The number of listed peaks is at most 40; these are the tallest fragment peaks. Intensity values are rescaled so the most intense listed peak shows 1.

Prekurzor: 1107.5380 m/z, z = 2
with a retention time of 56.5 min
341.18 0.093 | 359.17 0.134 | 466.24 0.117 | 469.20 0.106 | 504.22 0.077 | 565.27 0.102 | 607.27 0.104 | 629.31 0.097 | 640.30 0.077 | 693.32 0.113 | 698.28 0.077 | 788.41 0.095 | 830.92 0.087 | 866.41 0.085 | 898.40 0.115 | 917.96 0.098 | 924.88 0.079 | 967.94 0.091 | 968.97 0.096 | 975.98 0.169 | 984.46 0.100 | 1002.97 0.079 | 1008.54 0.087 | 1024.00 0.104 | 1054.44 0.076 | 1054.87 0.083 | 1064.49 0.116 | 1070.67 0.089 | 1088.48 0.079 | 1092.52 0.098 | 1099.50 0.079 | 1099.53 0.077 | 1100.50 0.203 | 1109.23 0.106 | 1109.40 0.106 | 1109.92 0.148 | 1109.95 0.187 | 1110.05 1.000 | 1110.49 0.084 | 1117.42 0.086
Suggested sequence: TYDKGQSGDLLGLSPTDYAGR
P(correct): 90%
Mods: none
Formula: C95H148N26O35
Calculated monoisotopic mass: 2213.0600 Da
Error: +0.6 ppm
Bond coverage: 5 of 20
Order taken from the database: T1-D3, K4-G5, S7-L13, S14-D17, Y18-R21
Peak annotations:
y4	466.24
b5	565.27
b6	693.32
y8	866.41
y18++	917.96

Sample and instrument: The sample comes from Adineta vaga. Experimental condition: material: whole animal soluble protein extract. Digestion enzyme: trypsin. Instrument: timsTOF Pro.